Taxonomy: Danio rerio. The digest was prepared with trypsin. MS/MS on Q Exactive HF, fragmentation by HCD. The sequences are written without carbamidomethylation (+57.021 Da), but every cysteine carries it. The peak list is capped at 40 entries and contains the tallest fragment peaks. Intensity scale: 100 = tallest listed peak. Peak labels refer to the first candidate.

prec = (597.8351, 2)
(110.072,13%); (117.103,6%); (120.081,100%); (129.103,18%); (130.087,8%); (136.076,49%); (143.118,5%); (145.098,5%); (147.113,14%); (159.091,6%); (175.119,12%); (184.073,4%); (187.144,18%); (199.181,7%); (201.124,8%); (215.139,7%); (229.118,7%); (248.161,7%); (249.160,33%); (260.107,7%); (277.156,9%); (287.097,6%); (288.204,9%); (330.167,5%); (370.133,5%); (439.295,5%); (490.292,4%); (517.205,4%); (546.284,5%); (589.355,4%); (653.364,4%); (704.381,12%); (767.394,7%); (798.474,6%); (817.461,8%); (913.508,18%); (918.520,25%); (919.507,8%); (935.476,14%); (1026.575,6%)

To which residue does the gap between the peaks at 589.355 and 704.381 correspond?
The gap comes to 115.026. The residue that fits is aspartate (D), residue mass 115.027.

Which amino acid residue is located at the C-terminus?
The residue is lysine (K).

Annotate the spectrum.
136.076 Y immonium
249.160 a2
918.520 y8
129.103 y1-H2O
147.113 y1
704.381 y6
277.156 b2
130.087 y1-NH3
817.461 y7
248.161 y2
330.167 int TLD
589.355 y5
490.292 y4

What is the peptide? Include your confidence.
YLTLDVLETK
Estimated confidence: 99%
Other contenders: none close

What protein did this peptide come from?
Fetuin B (fetub, E7FE90), residues 77 to 86.